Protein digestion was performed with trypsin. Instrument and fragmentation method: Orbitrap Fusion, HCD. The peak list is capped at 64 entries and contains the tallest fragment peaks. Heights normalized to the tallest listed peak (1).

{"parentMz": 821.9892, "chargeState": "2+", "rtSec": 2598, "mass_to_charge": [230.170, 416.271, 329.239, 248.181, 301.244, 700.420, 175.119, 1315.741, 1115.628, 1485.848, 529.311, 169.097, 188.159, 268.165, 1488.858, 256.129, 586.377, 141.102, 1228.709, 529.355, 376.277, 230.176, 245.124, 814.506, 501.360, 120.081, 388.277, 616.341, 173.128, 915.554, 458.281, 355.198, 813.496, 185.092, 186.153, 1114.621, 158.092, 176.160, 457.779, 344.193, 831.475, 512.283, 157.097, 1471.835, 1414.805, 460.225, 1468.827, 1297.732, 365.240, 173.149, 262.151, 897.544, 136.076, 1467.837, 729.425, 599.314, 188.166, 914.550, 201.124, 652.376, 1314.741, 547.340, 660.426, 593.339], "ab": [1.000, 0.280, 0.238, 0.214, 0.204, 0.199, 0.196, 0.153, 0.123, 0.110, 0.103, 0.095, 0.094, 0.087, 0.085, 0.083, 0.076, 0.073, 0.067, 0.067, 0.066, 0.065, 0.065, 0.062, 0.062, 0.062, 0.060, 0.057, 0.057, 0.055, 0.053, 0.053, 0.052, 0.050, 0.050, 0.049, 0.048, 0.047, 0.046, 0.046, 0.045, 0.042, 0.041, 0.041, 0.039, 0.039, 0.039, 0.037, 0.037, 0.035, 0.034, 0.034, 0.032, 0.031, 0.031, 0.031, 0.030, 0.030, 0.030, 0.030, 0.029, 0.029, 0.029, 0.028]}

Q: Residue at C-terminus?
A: Arginine, written R.

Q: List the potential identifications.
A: [+229.1629]-VSIGNITLSPAVSR
How sure: near certain

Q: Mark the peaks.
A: 158.092: y1-17; 175.119: y1; 230.170: intact tag; 245.124: y2-17; 256.129: int. SPA; 262.151: y2; 268.165: int. PAV; 301.244: a1; 329.239: b1; 344.193: y3-17; 355.198: int. SPAV; 388.277: a2; 416.271: b2; 501.360: a3; 512.283: y5-17; 529.311: y5; 529.355: b3; 586.377: b4; 599.314: y6-17; 616.341: y6; 700.420: b5; 729.425: y7; 813.496: b6; 914.550: b7; 1114.621: y11; 1314.741: y13

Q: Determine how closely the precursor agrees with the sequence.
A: By calculation the m/z is 821.9881, which means an error of +1.3 ppm.

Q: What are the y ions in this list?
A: y1, y2, y5, y6, y7, y11 and y13.

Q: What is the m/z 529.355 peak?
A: The ion b3 accounts for m/z 529.355: the first 3 residues (VSI), charge 1+.

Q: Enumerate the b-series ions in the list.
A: b1, b2, b3, b4, b5, b6 and b7.